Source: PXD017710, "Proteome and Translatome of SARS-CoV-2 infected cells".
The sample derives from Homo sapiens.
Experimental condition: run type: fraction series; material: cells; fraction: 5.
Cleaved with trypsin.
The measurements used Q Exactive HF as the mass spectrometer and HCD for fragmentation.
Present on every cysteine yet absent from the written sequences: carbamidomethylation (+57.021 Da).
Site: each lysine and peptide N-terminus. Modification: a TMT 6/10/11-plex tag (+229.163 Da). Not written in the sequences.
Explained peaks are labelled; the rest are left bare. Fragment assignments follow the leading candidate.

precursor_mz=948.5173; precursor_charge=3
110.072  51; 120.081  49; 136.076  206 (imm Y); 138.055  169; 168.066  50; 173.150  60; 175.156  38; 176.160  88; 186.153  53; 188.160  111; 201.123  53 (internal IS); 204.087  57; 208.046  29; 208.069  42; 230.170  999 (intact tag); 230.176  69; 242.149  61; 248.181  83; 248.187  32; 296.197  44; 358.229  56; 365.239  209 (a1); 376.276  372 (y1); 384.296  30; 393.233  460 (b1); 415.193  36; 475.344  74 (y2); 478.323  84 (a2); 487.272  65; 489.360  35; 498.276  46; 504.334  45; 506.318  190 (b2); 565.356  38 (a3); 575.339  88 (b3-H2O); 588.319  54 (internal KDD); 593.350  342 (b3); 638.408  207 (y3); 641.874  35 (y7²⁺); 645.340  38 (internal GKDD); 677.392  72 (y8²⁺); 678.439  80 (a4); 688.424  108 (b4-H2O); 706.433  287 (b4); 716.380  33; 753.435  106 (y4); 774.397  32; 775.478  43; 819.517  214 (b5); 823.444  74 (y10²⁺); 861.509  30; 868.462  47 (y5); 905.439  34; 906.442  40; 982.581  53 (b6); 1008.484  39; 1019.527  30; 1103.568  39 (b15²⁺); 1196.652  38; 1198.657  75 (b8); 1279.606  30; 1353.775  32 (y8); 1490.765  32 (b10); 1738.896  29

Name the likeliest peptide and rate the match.
YISLIYTN(+0.98)YEAGKDDYVK - 98%

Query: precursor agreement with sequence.
Computed m/z 948.5156, giving +1.8 ppm error.

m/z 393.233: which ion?
What appears at m/z 393.233 is b1, namely the first residue (Y), charge 1+.

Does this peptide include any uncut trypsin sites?
Uncut after K13; total 1.

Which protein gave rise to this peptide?
Glutathione S-transferase P (GSTP1, P09211), residues 104 to 121.